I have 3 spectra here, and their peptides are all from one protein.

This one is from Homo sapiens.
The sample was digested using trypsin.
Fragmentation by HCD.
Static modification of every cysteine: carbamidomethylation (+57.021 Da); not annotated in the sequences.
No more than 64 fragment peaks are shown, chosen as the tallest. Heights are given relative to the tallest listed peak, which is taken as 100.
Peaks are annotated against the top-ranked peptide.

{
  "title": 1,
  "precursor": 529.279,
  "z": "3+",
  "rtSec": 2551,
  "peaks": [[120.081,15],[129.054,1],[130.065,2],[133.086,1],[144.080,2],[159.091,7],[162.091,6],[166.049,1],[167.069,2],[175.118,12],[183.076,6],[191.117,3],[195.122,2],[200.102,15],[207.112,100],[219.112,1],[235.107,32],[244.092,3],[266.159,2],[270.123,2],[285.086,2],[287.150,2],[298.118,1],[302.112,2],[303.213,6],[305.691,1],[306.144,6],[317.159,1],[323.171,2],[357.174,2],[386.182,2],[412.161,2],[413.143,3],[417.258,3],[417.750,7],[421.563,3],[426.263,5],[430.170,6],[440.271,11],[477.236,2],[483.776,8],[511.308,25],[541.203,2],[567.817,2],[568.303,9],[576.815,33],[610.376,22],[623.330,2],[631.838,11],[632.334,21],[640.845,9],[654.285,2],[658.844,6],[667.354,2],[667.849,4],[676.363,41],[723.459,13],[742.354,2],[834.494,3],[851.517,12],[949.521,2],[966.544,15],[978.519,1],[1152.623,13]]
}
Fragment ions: 175.118 is y1, 303.213 is y2, 440.271 is y3, 511.308 is y4, 610.376 is y5, 305.691 is y5^2+, 723.459 is y6, 851.517 is y7, 426.263 is y7^2+, 966.544 is y8, 483.776 is y8^2+, 1152.623 is y9, 576.815 is y9^2+, 640.845 is y10^2+, 676.363 is y11^2+, 235.107 is b2, 306.144 is b3, 834.494 is y7-17, 417.750 is y7-17^2+, 949.521 is y8-17, 568.303 is y9-17^2+, 631.838 is y10-18^2+, 632.334 is y10-17^2+, 667.354 is y11-18^2+, 667.849 is y11-17^2+, 207.112 is a2, 191.117 is int(FA-28), 200.102 is int(AQ), 219.112 is int(FA), 244.092 is int(DQ), 266.159 is int(HK), 302.112 is int(WD), 357.174 is int(DQL), 386.182 is int(AQW), 430.170 is int(QWD), 120.081 is Imm-F, 159.091 is Imm-W
Peptide call: SFAQWDQLVAHKR (very high, 99%)

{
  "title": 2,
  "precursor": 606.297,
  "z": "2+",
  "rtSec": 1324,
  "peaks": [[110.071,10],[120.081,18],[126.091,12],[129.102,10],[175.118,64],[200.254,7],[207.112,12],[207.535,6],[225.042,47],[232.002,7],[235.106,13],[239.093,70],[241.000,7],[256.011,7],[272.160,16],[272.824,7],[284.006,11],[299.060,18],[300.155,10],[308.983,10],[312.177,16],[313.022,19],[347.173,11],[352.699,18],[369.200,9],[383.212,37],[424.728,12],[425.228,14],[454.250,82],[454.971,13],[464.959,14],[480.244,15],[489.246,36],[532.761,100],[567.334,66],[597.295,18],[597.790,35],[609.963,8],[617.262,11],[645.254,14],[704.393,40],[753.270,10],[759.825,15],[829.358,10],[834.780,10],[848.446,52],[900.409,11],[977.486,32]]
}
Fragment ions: 175.118 is y1, 312.177 is y2, 383.212 is y3, 454.250 is y4, 567.334 is y5, 704.393 is y6, 352.699 is y6^2+, 848.446 is y8, 424.728 is y8^2+, 977.486 is y9, 489.246 is y9^2+, 532.761 is y10^2+, 235.106 is b2, 645.254 is b6, 900.409 is b9, 480.244 is y9-18^2+, 207.112 is a2, 617.262 is a6, 597.295 is p-18^2+, 597.790 is p-17^2+, 110.071 is Imm-H, 120.081 is Imm-F
Peptide call: FSQ(deam)GSHLAAHR (very high, 99%)

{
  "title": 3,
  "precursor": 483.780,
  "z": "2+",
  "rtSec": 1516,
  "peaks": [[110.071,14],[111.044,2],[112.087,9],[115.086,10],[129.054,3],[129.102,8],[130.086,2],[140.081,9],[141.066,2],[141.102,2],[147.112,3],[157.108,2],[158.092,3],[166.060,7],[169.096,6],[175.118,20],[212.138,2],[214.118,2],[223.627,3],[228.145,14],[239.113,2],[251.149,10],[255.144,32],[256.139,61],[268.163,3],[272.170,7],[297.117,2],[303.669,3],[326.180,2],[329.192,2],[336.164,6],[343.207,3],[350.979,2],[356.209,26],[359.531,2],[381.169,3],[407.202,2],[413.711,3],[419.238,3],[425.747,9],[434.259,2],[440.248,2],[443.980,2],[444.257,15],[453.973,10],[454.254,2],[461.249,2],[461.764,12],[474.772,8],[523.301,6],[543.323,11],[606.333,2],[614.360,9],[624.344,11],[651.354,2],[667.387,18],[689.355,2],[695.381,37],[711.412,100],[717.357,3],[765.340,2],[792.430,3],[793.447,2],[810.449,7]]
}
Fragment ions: 175.118 is y1, 272.170 is y2, 343.207 is y3, 444.257 is y4, 543.323 is y5, 614.360 is y6, 711.412 is y7, 356.209 is y7^2+, 434.259 is y8^2+, 256.139 is b2, 523.301 is b5, 624.344 is b6, 695.381 is b7, 792.430 is b8, 157.108 is y1-18, 158.092 is y1-17, 255.144 is y2-17, 326.180 is y3-17, 214.118 is y4-17^2+, 425.747 is y8-17^2+, 239.113 is b2-17, 336.164 is b3-17, 407.202 is b4-17, 606.333 is b6-18, 303.669 is b6-18^2+, 228.145 is a2, 667.387 is a7, 474.772 is p-18^2+, 141.102 is int(PA-28), 169.096 is int(PA), 268.163 is int(PAV), 440.248 is int(PAVTA), 112.087 is Imm-R-17
Peptide call: (ac)-GRPAVTAPR (high, 90%)

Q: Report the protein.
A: DNA-binding protein REPIN1 (REPIN1, Q9BWE0).

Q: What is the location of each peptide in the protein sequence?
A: SFAQWDQLVAHKR (185-197), GRPAVTAPR (218-226), FSQGSHLAAHR (440-450).

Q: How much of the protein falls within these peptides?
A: 6%, that is 33 of 567 residues.